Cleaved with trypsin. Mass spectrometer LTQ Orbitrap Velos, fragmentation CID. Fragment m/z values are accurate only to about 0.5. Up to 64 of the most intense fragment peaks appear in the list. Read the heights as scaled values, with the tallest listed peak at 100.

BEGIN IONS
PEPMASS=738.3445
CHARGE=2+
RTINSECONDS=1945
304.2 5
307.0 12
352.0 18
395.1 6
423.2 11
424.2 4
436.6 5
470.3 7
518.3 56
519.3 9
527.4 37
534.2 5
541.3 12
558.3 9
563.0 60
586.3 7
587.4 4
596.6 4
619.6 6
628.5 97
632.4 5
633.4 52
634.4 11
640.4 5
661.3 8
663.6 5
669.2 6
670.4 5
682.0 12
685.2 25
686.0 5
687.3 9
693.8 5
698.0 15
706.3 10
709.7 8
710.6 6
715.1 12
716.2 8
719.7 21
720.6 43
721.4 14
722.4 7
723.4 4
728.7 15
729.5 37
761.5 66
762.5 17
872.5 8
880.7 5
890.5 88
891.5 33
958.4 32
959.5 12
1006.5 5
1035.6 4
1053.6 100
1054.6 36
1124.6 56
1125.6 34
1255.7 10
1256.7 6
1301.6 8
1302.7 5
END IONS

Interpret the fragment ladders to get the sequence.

Given a precursor m/z of 738.3445 and a charge of 2+, the neutral mass equals 1474.674 Da.

y-ion series, C-terminus onward, starting at 19.018 (water plus a proton):
y2 304.2: +285.2 = a mass that would fit E + R, or V + W
y4 518.3: +214.1 = a mass that would fit D + V, or L/I + T
y5 633.4: +115.1 = D
y6 761.5: +128.1 = K/Q
y7 890.5: +129.0 = E
y8 1053.6: +163.1 = Y
y9 1124.6: +71.0 = A
y10 1255.7: +131.1 = M
MH+ - last y ion: 220.0 = a mass that would fit G + Y

From a start of one proton (1.007), the b ions read from the N-terminal end:
b 352.0: +351.0 = unidentified residues
b 423.2: +71.2 = A
b 586.3: +163.1 = Y
b 958.4: +372.1 = possibly W + W
b 1301.6: +343.2 = unidentified residues
From: last b ion; to: whole peptide (MH+ - H2O); difference: 156.1 = R

Joining the ladders at b 1301.6 and y 304.2: 129.1 = E

The steps fix <220.0>MAYE(K/Q)D<214.1>ER, where a mass stands for residues that they leave open.

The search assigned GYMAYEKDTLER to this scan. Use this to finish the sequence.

GY weighs 220.085, for the gap of 220.0.
TL weighs 214.132, for the gap of 214.1.
Whole peptide: calculated 1474.676 Da, measured 1474.674.

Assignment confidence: high, 99%
Annotation: y2 304.2, b3 352.0, a4 395.1, b4 423.2, b4 isotope 424.2, y4 518.3, y4 isotope 519.3, y8++ 527.4, a5 558.3, y9++ 563.0, b5 586.3, y10++ 628.5, y5 633.4, y5 isotope 634.4, precursor-H2O++ 729.5, y6 761.5, y6 isotope 762.5, y7-H2O 872.5, y7 890.5, y7 isotope 891.5, b8 958.4, b8 isotope 959.5, y8-H2O 1035.6, y8 1053.6, y8 isotope 1054.6, y9 1124.6, y9 isotope 1125.6, y10 1255.7, y10 isotope 1256.7, b11 1301.6, b11 isotope 1302.7